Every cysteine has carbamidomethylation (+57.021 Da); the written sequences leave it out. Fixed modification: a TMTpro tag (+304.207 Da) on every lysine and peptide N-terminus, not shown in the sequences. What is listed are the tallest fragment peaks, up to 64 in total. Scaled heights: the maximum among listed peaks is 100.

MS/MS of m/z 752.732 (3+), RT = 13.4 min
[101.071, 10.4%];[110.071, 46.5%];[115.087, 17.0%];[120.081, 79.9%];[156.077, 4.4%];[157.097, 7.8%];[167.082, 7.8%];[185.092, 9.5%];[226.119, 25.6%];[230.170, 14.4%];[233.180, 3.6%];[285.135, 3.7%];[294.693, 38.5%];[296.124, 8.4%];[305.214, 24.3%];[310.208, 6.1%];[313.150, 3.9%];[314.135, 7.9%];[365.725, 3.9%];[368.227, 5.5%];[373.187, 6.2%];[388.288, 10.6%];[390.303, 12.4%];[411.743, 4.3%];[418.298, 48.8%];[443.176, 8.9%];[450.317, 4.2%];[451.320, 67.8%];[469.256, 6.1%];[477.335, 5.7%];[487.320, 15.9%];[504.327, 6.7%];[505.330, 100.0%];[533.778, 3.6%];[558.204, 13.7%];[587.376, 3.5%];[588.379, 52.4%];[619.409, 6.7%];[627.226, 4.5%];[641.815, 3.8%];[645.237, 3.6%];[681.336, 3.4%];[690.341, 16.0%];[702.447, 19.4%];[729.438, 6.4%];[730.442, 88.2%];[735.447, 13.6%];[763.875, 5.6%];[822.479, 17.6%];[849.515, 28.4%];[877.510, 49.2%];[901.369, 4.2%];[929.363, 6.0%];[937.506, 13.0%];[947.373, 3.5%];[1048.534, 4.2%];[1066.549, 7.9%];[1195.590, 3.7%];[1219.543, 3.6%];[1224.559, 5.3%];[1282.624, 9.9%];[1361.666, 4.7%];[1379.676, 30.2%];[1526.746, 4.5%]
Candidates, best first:
1) LSPQFPSEEDSFHK (0.99)
Elemental formula: C90[13C]14H156N20[15N]4O31
Matched intensity: 89%
From protein: Translation initiation factor eIF2B subunit beta (Eif2b2, Q99LD9)
Neutral mass: 2255.174 Da
Residues the ladder does not order: P3-Q4
Fragment matches: imm Q (101.071), imm H (110.071), imm F (120.081), SP-CO internal (157.097), SP-H2O internal (167.082), SP internal (185.092), PQ internal (226.119), FH internal (285.135), y_2²⁺ (294.693), PSE-H2O internal (296.124), whole tag (305.214), SPQ internal (313.150), PSE internal (314.135), y_3²⁺ (368.227), PQF internal (373.187), a_1 (390.303), y_4²⁺ (411.743), b_1 (418.298), PSEE internal (443.176), y_1 (451.320), y_5²⁺ (469.256), a_2 (477.335), b_2-H2O (487.320), b_2 (505.330), y_6²⁺ (533.778), PSEED internal (558.204), y_2 (588.379), y_8²⁺ (641.815), PSEEDS internal (645.237), y_9-H2O²⁺ (681.336), y_9²⁺ (690.341), a_4 (702.447), b_4 (730.442), y_3 (735.447), y_10²⁺ (763.875), y_4 (822.479), a_5 (849.515), b_5 (877.510), y_5 (937.506), y_6-H2O (1048.534), y_6 (1066.549), y_7 (1195.590), y_8 (1282.624), y_9-H2O (1361.666), y_9 (1379.676), y_10 (1526.746)

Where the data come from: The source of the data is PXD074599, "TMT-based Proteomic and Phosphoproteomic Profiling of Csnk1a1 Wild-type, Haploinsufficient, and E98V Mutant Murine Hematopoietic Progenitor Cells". The sample was sourced from Mus musculus. The study profiles the proteome and phosphoproteome of murine hematopoietic progenitor cells carrying different Csnk1a1 genotypes: wild type, heterozygous floxed, Cre-excised haploinsufficient (modelling del(5q) MDS) and the E98V point mutant. All genotypes were multiplexed with TMTpro 16-plex labelling, and the pooled peptides were high-pH fractionated, with phosphopeptides enriched for the phosphoproteome. Experimental condition: material: hematopoietic progenitor cells; extract: total proteome; mixed genotypes: Csnk1a1 wild type, heterozygous floxed, haploinsufficient, E98V mutant; fraction: 28. Proteolytic enzyme: trypsin. Precursors were fragmented using HCD; instrument: Orbitrap Exploris 480.